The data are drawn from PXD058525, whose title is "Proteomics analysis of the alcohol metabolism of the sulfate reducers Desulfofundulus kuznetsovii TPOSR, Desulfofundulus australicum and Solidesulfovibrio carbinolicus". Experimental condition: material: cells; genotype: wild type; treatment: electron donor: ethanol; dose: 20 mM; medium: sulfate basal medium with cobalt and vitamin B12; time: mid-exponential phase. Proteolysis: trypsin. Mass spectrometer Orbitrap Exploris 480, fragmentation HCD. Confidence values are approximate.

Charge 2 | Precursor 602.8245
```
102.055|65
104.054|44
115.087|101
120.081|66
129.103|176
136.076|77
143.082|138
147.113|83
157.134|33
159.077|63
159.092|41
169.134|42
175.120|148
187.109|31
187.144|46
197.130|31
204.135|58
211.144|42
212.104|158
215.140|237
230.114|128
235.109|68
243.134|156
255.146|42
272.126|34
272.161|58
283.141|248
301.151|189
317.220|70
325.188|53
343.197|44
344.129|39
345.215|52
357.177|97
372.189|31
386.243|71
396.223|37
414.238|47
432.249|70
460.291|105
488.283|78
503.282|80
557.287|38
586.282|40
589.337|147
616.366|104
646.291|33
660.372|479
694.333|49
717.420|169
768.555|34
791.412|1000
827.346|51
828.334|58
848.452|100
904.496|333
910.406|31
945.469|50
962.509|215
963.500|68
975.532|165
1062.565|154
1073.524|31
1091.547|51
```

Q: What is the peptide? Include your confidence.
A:
1) AASAIMAEITAR, 99%

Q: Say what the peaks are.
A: imm. E 102.06, imm. M 104.05, a2 115.09, b2 143.08, int. AS 159.08, y1 175.12, int. IT-CO 187.14, int. IT-H2O 197.13, b3-H2O 212.10, int. IT 215.14, b3 230.11, int. SAI 272.16, b4-H2O 283.14, b4 301.15, int. ASAI 343.20, a5 386.24, b5-H2O 396.22, b5 414.24, y4 460.29, y5 589.34, y6 660.37, y7 791.41, y8 904.50, y9 975.53, y10 1062.57
Probable second peptide in the scan: LENMTLADLGK/2 at m/z 602.82, with y1 147.11, y2 204.14, b2 243.13, y3 317.22, b3 357.18, y4 432.25, y5 503.28, y6 616.37, y7 717.42, y9 962.51, y10 1091.55